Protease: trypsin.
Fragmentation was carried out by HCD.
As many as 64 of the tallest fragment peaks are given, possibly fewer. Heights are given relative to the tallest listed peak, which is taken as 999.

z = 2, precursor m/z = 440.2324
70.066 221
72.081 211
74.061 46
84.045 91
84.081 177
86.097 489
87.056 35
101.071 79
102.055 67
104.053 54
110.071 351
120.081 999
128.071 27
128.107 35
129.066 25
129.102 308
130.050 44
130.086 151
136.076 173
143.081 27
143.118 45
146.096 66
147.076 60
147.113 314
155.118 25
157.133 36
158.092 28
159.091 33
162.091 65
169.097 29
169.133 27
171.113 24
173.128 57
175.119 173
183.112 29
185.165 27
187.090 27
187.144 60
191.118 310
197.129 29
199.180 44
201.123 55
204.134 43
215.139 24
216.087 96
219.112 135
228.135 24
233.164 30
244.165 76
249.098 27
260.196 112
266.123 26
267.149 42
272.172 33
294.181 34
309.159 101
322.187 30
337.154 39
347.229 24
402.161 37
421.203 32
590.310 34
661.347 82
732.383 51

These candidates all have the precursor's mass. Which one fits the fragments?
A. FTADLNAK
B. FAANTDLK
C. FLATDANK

B; FAANTDLK.

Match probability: 98%
Annotation:
m/z 74.061: immonium T
m/z 84.081: immonium K-17
m/z 86.097: immonium L/I
m/z 87.056: immonium N
m/z 120.081: immonium F
m/z 129.102: y(1)-18
m/z 130.086: y(1)-17
m/z 143.081: AA internal
m/z 147.113: y(1)
m/z 191.118: a(2)
m/z 219.112: b(2)
m/z 260.196: y(2)
m/z 402.161: ANTD internal
m/z 590.310: y(5)
m/z 661.347: y(6)
m/z 732.383: y(7)